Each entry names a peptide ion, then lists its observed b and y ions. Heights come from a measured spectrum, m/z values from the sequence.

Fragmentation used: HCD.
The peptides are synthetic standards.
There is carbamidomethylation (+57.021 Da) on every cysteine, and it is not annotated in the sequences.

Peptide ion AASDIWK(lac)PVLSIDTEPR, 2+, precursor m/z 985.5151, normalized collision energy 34
```text
<143.081, 7> b2
<175.119, 18> y1
<272.172, 26> y2
<345.140, 12> b4
<502.262, 16> y4
<617.289, 4> y5
<644.304, 4> b6
<730.373, 4> y6
<817.405, 8> y7
<844.420, 7> b7
<930.489, 7> y8
<1029.557, 4> y9
<1126.610, 100> y10
<1326.726, 18> y11
<1512.806, 13> y12
```

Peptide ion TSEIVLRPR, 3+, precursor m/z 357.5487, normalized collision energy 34
```text
<175.119, 63> y1
<189.087, 29> b2
<214.640, 1> y3²⁺
<271.182, 8> y4²⁺
<272.172, 100> y2
<320.716, 21> y5²⁺
<377.258, 46> y6²⁺
<428.273, 3> y3
<441.780, 24> y7²⁺
<485.296, 41> y8²⁺
<541.357, 14> y4
<640.425, 19> y5
<753.509, 6> y6
```

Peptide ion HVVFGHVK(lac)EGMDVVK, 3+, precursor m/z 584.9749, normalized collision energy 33
```text
<147.113, 55> y1
<173.128, 14> y3²⁺
<237.135, 63> b2
<246.181, 29> y2
<336.203, 7> b3
<339.180, 30> b6²⁺
<345.250, 11> y3
<388.714, 7> b7²⁺
<460.277, 5> y4
<488.772, 17> b8²⁺
<540.293, 100> b5
<553.293, 16> b9²⁺
<581.804, 25> b10²⁺
<607.316, 10> y10²⁺
<635.827, 11> y11²⁺
<647.324, 6> b11²⁺
<648.339, 14> y6
<677.352, 20> b6
<704.838, 62> b12²⁺
<709.361, 10> y12²⁺
<758.895, 11> y13²⁺
<776.420, 10> b7
<777.381, 8> y7
<808.429, 7> y14²⁺
<976.536, 7> b8
<977.497, 24> y8
<1076.566, 15> y9
<1408.668, 5> b12
```

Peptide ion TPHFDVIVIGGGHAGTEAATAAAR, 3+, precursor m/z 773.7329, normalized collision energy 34
```text
<175.119, 56> y1
<199.108, 14> b2
<246.156, 8> y2
<336.167, 18> b3
<489.278, 8> y5
<560.315, 10> y6
<563.784, 28> y12²⁺
<631.352, 18> y7
<649.316, 26> y15²⁺
<705.858, 22> y16²⁺
<755.392, 19> y17²⁺
<760.395, 18> y8
<811.934, 14> y18²⁺
<861.442, 15> y9
<909.483, 10> b8
<918.464, 100> y10
<918.982, 17> y20²⁺
<989.501, 73> y11
<992.516, 23> y21²⁺
<1037.521, 10> b22²⁺
<1061.045, 14> y22²⁺
<1126.560, 11> y12
<1183.581, 10> y13
<1240.603, 9> y14
<1297.624, 46> y15
<1410.708, 22> y16
<1509.777, 12> y17
```

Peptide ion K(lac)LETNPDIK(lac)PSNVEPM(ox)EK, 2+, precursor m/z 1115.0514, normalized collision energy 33
```text
<147.113, 4> y1
<276.155, 6> y2
<314.207, 53> b2
<443.250, 47> b3
<520.244, 100> y4
<544.298, 9> b4
<649.286, 15> y5
<658.341, 18> b5
<748.355, 4> y6
<786.385, 5> y13²⁺
<870.420, 8> b7
<983.504, 25> b8
<1046.482, 88> y9
<1183.620, 14> b9
<1246.598, 27> y10
<1359.682, 8> y11
<1474.709, 6> y12
<1571.762, 25> y13
```

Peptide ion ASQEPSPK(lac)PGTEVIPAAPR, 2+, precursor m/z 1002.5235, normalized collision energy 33
```text
<159.076, 2> b2
<175.119, 10> y1
<272.172, 9> y2
<287.135, 5> b3
<343.209, 5> y3
<416.178, 11> b4
<511.299, 45> y5
<513.230, 2> b5
<554.311, 4> y11²⁺
<600.262, 4> b6
<624.383, 7> y6
<702.896, 17> y13²⁺
<723.451, 4> y7
<746.412, 3> y14²⁺
<794.938, 7> y15²⁺
<852.494, 5> y8
<897.431, 6> b8
<953.541, 2> y9
<1010.563, 4> y10
<1107.616, 100> y11
<1307.732, 3> y12
<1404.785, 23> y13
<1491.817, 7> y14
<1588.869, 28> y15
```